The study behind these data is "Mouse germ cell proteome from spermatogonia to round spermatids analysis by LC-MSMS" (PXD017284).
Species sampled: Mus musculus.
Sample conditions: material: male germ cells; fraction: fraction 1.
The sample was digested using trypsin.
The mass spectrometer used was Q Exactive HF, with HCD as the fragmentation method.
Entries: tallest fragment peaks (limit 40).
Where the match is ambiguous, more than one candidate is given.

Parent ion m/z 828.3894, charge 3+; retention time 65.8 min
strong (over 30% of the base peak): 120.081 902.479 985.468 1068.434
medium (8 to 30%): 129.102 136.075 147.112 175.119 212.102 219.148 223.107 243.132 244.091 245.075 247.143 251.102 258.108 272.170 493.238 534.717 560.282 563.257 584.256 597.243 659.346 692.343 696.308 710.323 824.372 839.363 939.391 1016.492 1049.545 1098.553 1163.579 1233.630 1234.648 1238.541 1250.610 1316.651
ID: HAC(cam)VEVQDEVAFIPNDVHFEK
Probability: 0.99
Other candidates: none
Chemical formula: C110H163N29O35S; Theoretical neutral mass: 2482.1587 Da; Share of listed intensity explained: 66%; Bonds covered: 12 of 20; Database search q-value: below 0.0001; Residues the ladder does not order: H1-E5, P14-D16, H18-E20
Annotation: 120.081 (imm. F), 129.102 (y_1-H2O), 147.112 (y_1), 212.102 (int(PN)), 244.091 (int(QD)), 245.075 (int(DE)), 493.238 (y_8++), 534.717 (b_9++), 560.282 (y_4), 563.257 (int(PNDVH)), 584.256 (b_10++), 597.243 (b_5), 659.346 (y_5), 696.308 (b_6), 710.323 (int(PNDVHF)), 824.372 (b_7), 939.391 (b_8), 985.468 (y_8), 1068.434 (b_9), 1098.553 (y_9), 1238.541 (b_11), 1316.651 (y_11)
Likely also present: EGAFSNFPISEETVK, 2+, precursor 827.90. Ions: 258.108 (b_3), 692.343 (y_6), 902.479 (y_8), 1049.545 (y_9)